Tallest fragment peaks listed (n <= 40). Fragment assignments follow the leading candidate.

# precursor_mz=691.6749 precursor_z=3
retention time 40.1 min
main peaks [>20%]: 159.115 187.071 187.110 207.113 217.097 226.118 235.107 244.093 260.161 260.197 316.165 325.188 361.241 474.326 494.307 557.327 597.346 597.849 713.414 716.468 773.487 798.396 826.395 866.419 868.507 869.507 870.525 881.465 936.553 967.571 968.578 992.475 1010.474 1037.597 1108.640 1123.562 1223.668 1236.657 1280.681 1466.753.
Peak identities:
260.197	y2+ +LK
361.241	y3+ +T
474.326	y4+ +L
716.468	y5+ +K[Glutaryl]
773.487	y6+ +G
936.553	y7+ +Y
1037.597	y8+ +T
1108.640	y9+ +A
1223.668	y10+ +D
1280.681	y11+ +G
1466.753	y13+ +GE
798.396	y14++ +E
235.107	b2+ +FS
217.097	b2-H2O+
316.165	b3-H2O+
207.113	a2+
159.115	internal SV-CO
187.071	internal GE
187.110	internal SV
244.093	internal GEG
Plausible peptides: {"FSVSGEGEGDATYGK[Glutaryl]LTLK": "90%"}
Molecular formula: C91H141N21O34
Theoretical neutral mass: 2071.9950 Da
Backbone bonds with an ion: 13 of 18
Protein: Green fluorescent protein (GFP, P42212)
Location: 27-45
Precursor neutral mass: 2072.003 Da

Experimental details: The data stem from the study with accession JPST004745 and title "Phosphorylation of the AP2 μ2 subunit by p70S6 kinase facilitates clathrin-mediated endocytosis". Sample origin: Rattus rattus. Sample details: treatment: vehicle (DMSO). Digestion was done with trypsin. Spectra from LTQ Orbitrap Elite, fragmentation method HCD.